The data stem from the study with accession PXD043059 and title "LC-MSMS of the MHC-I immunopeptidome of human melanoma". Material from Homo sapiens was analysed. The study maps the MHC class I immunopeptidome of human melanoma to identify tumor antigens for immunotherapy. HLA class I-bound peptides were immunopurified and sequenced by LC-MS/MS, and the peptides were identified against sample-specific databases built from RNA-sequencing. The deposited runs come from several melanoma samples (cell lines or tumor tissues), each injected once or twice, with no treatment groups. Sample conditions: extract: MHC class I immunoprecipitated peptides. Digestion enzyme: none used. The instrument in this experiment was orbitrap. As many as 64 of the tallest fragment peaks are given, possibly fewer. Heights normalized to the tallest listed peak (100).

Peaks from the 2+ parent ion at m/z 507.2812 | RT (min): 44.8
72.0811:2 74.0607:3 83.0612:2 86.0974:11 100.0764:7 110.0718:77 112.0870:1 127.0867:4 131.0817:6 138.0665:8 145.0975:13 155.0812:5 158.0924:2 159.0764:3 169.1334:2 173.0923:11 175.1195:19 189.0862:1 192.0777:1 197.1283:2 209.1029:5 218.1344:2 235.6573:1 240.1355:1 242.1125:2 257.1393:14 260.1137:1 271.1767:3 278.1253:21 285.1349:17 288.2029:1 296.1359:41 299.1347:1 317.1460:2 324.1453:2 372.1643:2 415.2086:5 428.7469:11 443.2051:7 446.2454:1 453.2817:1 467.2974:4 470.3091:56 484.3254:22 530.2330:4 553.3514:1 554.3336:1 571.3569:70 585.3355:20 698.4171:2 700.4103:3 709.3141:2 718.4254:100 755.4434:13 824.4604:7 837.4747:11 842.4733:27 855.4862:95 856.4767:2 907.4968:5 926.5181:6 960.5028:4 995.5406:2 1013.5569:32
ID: SAHFSPVLR (prob. 99%)
Mass error: +2.4 ppm
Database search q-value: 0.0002
Organism: Homo sapiens
Residues the ladder does not order: P6-V7
Fragment annotation: 72.0811 -> immonium V, 86.0974 -> immonium L/I, 110.0718 -> immonium H, 112.0870 -> immonium R-17, 131.0817 -> a2, 158.0924 -> y1-17, 159.0764 -> b2, 169.1334 -> internal PV-28, 175.1195 -> y1, 197.1283 -> internal PV, 209.1029 -> internal AH, 257.1393 -> internal HF-28, 271.1767 -> y2-17, 278.1253 -> b3-18, 285.1349 -> internal HF, 288.2029 -> y2, 296.1359 -> b3, 372.1643 -> internal HFS, 415.2086 -> a4, 443.2051 -> b4, 467.2974 -> y4-17, 484.3254 -> y4, 530.2330 -> b5, 553.3514 -> y5-18, 554.3336 -> y5-17, 571.3569 -> y5, 700.4103 -> y6-18, 718.4254 -> y6, 837.4747 -> y7-18, 855.4862 -> y7, 926.5181 -> y8, 1013.5569 -> precursor